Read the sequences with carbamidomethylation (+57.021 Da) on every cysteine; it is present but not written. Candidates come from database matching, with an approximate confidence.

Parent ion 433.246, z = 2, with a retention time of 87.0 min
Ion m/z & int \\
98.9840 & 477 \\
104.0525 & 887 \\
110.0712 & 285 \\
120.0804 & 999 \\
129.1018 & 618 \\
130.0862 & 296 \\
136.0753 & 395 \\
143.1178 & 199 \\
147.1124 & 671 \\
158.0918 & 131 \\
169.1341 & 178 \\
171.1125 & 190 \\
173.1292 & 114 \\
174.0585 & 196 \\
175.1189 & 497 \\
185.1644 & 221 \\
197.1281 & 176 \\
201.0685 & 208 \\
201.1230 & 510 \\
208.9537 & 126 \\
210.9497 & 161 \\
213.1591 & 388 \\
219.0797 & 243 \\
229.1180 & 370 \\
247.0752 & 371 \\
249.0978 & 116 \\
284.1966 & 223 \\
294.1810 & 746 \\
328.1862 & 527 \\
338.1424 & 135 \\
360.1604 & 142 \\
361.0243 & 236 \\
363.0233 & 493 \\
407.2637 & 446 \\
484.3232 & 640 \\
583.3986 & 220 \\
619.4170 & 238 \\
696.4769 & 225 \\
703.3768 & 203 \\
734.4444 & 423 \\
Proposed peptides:
#1 MDLVLFK (prob. 0.99)
Mods: none
Monoisotopic mass: 864.4779 Da
Share of listed intensity explained: 47%
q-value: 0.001
From protein: AAA+ ATPase domain-containing protein (g.17848, A0A1B6FB23)
Order taken from the database: none
Fragment assignments: imm M = 104.0525 | imm F = 120.0804 | y1-H2O = 129.1018 | y1-NH3 = 130.0862 | y1 = 147.1124 | a2 = 219.0797 | b2 = 247.0752 | y2 = 294.1810 | DLV internal = 328.1862 | b3 = 360.1604 | y3 = 407.2637 | y5 = 619.4170 | y6 = 734.4444

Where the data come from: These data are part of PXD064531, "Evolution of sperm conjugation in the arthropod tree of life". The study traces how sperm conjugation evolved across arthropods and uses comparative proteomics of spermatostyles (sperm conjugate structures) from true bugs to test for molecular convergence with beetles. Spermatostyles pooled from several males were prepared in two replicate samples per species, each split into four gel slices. Recorded for this sample: organism: Cuerna striata; material: spermatostyles (pooled from several males); extract: SDS-PAGE gel slice, in-gel tryptic digest; fraction: gel slice 2. Proteins were cut into peptides with trypsin. The instrument in this experiment was Orbitrap Fusion Lumos.